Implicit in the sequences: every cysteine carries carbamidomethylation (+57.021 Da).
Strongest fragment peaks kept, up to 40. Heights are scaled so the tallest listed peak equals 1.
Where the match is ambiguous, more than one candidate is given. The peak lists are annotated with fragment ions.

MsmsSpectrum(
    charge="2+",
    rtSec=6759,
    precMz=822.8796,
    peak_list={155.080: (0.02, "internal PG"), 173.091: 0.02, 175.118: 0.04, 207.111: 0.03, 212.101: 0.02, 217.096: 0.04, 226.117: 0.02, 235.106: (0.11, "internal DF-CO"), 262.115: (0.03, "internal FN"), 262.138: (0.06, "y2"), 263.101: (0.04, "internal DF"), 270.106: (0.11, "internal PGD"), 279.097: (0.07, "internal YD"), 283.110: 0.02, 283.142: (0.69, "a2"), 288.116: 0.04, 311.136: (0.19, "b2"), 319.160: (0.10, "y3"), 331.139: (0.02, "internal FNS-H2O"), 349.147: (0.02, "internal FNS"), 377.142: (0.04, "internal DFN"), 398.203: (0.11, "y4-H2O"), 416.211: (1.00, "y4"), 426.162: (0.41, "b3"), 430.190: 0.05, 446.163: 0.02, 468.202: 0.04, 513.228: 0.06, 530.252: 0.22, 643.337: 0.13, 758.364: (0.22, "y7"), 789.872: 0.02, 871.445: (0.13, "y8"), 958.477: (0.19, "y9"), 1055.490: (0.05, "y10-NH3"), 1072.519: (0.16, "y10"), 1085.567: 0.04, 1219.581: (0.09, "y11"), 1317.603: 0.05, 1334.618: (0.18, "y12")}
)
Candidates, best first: {"FYDFNSLNVEPGDK": 0.99}
Modified residues: none
Elemental formula: C75H105N17O25
Calculated mass: 1643.7468 Da
Cleavages seen: 9 of 13
Observed mass: 1643.745 Da
Stretches of unproven order: F1-Y2, N8-E10, D13-K14

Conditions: The protein sample was treated with trypsin for digestion. Measured on Q Exactive (HCD).